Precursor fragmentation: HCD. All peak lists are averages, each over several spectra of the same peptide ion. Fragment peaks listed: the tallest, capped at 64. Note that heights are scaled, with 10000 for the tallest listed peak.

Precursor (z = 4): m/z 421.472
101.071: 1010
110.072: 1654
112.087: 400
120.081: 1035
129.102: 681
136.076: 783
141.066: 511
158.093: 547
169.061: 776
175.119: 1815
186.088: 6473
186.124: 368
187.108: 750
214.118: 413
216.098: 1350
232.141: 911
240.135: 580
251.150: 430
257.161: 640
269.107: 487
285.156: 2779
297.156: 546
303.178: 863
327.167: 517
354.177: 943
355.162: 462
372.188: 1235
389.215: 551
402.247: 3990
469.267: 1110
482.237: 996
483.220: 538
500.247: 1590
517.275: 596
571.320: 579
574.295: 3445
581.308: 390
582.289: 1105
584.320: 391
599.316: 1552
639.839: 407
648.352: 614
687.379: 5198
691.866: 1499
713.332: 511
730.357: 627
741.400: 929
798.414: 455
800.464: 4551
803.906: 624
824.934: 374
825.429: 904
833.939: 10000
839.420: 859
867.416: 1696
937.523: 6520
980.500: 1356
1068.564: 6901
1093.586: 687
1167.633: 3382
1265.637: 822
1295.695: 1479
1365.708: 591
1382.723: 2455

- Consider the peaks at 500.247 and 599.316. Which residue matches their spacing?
  gap=99.069; residue=valine (V); residue mass=99.068

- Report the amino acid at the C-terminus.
  It is arginine (R).

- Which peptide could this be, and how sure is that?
  ANVSQVM[Oxidation]HIIGDVAGR (secure, 99%)

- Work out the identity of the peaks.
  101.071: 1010 [imm(Q)]
110.072: 1654 [imm(H)]
112.087: 400 [imm(R-NH3)]
120.081: 1035 [n/a]
129.102: 681 [n/a]
136.076: 783 [n/a]
141.066: 511 [n/a]
158.093: 547 [a2]
169.061: 776 [b2-NH3]
175.119: 1815 [y1]
186.088: 6473 [b2]
186.124: 368 [int(NV-CO)]
187.108: 750 [int(VS)]
214.118: 413 [int(NV)]
216.098: 1350 [int(SQ)]
232.141: 911 [y2]
240.135: 580 [n/a]
251.150: 430 [int(HI)]
257.161: 640 [a3]
269.107: 487 [n/a]
285.156: 2779 [b3]
297.156: 546 [n/a]
303.178: 863 [y3]
327.167: 517 [n/a]
354.177: 943 [b4-H2O]
355.162: 462 [b4-NH3]
372.188: 1235 [b4]
389.215: 551 [n/a]
402.247: 3990 [y4]
469.267: 1110 [y9++]
482.237: 996 [b5-H2O]
483.220: 538 [b5-NH3]
500.247: 1590 [b5]
517.275: 596 [y5]
571.320: 579 [a6]
574.295: 3445 [y6]
581.308: 390 [b6-H2O]
582.289: 1105 [b6-NH3]
584.320: 391 [n/a]
599.316: 1552 [b6]
639.839: 407 [n/a]
648.352: 614 [n/a]
687.379: 5198 [y7]
691.866: 1499 [n/a]
713.332: 511 [n/a]
730.357: 627 [n/a]
741.400: 929 [n/a]
798.414: 455 [n/a]
800.464: 4551 [y8]
803.906: 624 [n/a]
824.934: 374 [n/a]
825.429: 904 [n/a]
833.939: 10000 [n/a]
839.420: 859 [n/a]
867.416: 1696 [n/a]
937.523: 6520 [y9]
980.500: 1356 [n/a]
1068.564: 6901 [n/a]
1093.586: 687 [n/a]
1167.633: 3382 [n/a]
1265.637: 822 [n/a]
1295.695: 1479 [n/a]
1365.708: 591 [n/a]
1382.723: 2455 [n/a]

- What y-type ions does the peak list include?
  y1, y2, y3, y4, y5, y6, y7, y8 and y9.

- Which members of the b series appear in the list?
  b2, b3, b4, b5 and b6.

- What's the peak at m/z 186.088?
  The annotation at m/z 186.088 is b2, which stands for the first 2 residues (AN), charge 1+.